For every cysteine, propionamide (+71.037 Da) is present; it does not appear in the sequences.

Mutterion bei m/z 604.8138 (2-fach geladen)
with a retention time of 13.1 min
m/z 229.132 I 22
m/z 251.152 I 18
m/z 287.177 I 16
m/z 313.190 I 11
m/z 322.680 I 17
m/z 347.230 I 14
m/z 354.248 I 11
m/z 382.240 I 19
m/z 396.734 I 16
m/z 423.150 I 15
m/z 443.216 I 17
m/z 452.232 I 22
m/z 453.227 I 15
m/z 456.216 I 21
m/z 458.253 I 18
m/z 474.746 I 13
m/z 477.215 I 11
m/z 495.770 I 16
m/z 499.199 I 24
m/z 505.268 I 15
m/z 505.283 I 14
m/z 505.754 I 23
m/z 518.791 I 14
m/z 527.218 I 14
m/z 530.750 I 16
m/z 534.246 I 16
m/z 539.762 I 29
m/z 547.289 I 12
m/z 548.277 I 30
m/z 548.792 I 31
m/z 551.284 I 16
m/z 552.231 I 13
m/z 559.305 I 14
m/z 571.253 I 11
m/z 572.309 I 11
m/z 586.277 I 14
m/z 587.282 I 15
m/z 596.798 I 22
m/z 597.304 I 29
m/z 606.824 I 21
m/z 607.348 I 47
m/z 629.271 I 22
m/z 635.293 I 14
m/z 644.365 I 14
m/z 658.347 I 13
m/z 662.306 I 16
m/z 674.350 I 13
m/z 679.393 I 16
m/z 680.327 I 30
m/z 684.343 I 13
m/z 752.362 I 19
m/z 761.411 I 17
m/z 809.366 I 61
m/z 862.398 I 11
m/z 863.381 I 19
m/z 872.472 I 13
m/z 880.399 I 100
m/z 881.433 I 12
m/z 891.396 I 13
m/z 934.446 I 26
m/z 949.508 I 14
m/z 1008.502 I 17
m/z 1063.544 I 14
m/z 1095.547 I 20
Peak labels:
| m/z | ion |
|---|---|
| 551.284 | y4 |
| 680.327 | y5 |
| 809.366 | y6 |
| 880.399 | y7 |
| 1008.502 | y8 |
| 1095.547 | y9 |
| 548.277 | y9++ |
| 658.347 | b6 |
| 934.446 | b8 |
| 534.246 | y4-NH3 |
| 662.306 | y5-H2O |
| 862.398 | y7-H2O |
| 863.381 | y7-NH3 |
| 539.762 | y9-NH3++ |
| 382.240 | b4-H2O |
Best match: ISKAEEEFQK (99%)
Modified residues: none | Chemical formula: C53H85N13O19 | Intensity explained: 34% | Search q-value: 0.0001 | From protein: Amphiphysin (AMPH, P49418) | Organism: Homo sapiens | Precursor neutral mass: 1207.613 Da | Order not fixed by the main ion series: E7-F8, Q9-K10

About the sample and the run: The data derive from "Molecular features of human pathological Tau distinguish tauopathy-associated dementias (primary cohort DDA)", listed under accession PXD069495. The origin of the sample is Homo sapiens. Recorded for this sample: material: cerebral cortex; clinical group: Alzheimer disease; extract: sarkosyl-insoluble fraction. The proteins underwent trypsin digestion. The instrument used was timsTOF Pro.